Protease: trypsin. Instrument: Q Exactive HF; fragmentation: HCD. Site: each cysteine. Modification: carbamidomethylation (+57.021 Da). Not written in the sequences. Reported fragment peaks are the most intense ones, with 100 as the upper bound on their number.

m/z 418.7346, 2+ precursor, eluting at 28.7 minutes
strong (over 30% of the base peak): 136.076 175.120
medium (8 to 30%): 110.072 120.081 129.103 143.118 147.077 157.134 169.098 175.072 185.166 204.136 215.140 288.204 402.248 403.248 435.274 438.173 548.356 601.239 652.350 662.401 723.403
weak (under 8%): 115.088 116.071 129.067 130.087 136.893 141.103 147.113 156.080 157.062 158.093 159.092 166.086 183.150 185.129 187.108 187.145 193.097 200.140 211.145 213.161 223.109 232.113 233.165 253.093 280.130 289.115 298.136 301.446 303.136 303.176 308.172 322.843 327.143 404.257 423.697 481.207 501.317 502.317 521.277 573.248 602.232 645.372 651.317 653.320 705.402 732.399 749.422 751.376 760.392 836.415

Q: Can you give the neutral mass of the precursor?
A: Taking the proton mass 1.00728 off the m/z and then multiplying by 2 gives 835.455 Da.

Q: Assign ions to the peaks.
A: y1+ (175.120); y2+ (288.204); y3+ (435.274); y4+ (548.356); y5+ (662.401); b2+ (175.072); b3+ (289.115); y1-NH3+ (158.093); y5-NH3+ (645.372); y6-NH3+ (732.399); b2-H2O+ (157.062); a2+ (147.077); imm F (120.081)

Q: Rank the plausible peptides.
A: SSNIFLR
Match probability: 0.99
Could also be: none found

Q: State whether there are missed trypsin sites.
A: No site was missed.